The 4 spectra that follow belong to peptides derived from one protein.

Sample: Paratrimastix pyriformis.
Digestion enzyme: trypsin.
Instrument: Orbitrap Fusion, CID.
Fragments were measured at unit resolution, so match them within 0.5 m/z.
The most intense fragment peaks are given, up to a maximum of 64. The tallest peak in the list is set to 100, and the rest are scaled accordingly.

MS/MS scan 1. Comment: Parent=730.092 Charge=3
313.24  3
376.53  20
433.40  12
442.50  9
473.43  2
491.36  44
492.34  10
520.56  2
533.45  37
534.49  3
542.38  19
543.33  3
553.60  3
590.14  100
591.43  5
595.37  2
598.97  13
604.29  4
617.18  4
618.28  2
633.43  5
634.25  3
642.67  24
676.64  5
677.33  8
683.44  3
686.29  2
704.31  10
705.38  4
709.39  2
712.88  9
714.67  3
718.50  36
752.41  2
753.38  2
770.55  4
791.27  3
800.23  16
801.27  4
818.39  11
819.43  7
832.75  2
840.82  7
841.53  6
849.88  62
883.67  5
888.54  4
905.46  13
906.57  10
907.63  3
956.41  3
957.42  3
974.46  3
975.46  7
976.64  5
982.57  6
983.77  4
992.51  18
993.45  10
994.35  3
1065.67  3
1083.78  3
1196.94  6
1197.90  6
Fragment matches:
442.50,b7 2+
491.36,y2
492.34,y2 isotope
533.45,b9-H2O 2+
542.38,b9 2+ or a4
590.14,y3 or b10-H2O 2+
598.97,b10 2+
642.67,b11 2+
677.33,b12-H2O 2+ or b12-NH3 2+
683.44,b5
704.31,y4
705.38,y4 isotope
752.41,b6-H2O
770.55,b6
800.23,b14 2+
818.39,y5
819.43,y5 isotope
849.88,b15 2+
883.67,b7
905.46,y6
974.46,y7-H2O
975.46,y7-NH3
976.64,y7-NH3 isotope
982.57,b8
983.77,b8 isotope
992.51,y7
993.45,y7 isotope
1065.67,b9-H2O
1083.78,b9
Hits:
#1 (tmt)-TAPALSLVTISSNNVDK(tmt)	firm

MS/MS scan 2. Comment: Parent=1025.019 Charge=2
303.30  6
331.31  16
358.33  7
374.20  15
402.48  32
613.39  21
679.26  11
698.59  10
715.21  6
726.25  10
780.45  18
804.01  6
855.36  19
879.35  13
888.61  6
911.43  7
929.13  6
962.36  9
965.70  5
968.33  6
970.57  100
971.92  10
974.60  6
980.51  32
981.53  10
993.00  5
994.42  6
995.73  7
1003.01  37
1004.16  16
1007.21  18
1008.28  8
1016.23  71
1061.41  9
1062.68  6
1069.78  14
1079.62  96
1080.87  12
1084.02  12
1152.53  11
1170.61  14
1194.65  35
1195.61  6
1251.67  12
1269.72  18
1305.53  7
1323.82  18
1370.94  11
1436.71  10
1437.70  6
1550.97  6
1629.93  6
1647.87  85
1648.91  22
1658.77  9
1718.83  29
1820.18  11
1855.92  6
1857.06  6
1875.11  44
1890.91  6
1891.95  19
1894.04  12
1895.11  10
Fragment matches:
303.30,a1
331.31,b1
374.20,y3-NH3 or a2
402.48,b2
613.39,b4
679.26,y6
698.59,a5
780.45,y7
970.57,b7
980.51,y9
981.53,y9 isotope
1016.23,prec-H2O 2+
1062.68,y10-NH3
1069.78,b8
1079.62,y10
1170.61,b9
1194.65,y11
1195.61,y11 isotope
1251.67,b10-H2O
1269.72,b10
1305.53,y12-H2O
1323.82,y12
1370.94,b11
1436.71,y13
1437.70,y13 isotope
1550.97,y14
1629.93,y15-H2O
1647.87,y15
1648.91,y15 isotope
1718.83,y16
1875.11,b16
Hits:
#1 (tmt)-TAPNLEDVTVTSSNTDR	firm

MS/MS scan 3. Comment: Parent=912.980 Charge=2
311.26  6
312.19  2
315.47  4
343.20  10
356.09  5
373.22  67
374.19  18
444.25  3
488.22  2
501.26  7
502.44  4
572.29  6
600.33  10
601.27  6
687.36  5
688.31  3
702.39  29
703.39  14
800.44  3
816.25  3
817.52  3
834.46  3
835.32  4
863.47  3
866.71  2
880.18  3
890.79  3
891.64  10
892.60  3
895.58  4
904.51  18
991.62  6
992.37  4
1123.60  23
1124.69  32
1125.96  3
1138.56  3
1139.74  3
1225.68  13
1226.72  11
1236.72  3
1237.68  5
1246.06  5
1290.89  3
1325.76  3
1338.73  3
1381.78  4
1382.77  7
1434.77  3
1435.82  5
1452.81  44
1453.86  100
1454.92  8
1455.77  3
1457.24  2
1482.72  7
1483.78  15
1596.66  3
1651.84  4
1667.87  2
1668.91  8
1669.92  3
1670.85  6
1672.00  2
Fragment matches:
315.47,a1
343.20,b1
373.22,y3
374.19,y3 isotope
444.25,b2
488.22,y4
501.26,b3
600.33,b4
687.36,b5
688.31,b5 isotope
702.39,y6
703.39,y6 isotope
800.44,y7-NH3
834.46,b6
1123.60,b9
1138.56,y10
1225.68,y11
1226.72,y11 isotope
1236.72,b10
1381.78,y13
1434.77,b12-H2O
1452.81,b12
1482.72,y14
Hits:
#1 (tmt)-LTGVSFSSDLTDPTR	firm

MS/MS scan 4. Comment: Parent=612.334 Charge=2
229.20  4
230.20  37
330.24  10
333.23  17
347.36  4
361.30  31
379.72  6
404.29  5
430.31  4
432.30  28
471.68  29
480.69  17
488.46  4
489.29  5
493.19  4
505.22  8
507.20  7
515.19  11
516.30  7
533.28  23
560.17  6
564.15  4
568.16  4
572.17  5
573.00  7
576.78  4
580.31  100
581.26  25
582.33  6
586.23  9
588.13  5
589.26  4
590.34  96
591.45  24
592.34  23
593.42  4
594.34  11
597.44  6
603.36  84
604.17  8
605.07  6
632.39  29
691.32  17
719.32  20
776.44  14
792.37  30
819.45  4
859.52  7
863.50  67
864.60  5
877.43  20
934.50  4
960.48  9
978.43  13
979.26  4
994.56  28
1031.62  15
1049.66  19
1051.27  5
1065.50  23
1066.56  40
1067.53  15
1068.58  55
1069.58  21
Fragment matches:
229.20,y2-NH3
330.24,y3-NH3
333.23,a1
347.36,y3
361.30,b1
404.29,a2
430.31,y4-H2O
432.30,b2
505.22,y5
515.19,b3-H2O
533.28,b3
603.36,prec-H2O 2+
632.39,b4
691.32,y7
719.32,b5
776.44,b6
792.37,y8
859.52,b7-H2O
863.50,y9
864.60,y9 isotope
877.43,b7
960.48,b8-H2O
978.43,b8
979.26,b8 isotope
1031.62,b9-H2O
1049.66,b9
Hits:
#1 (tmt)-MATVSGTTAR	firm

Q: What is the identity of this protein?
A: Outer membrane protein (PAPYR_5865, A0ABQ8UGU1).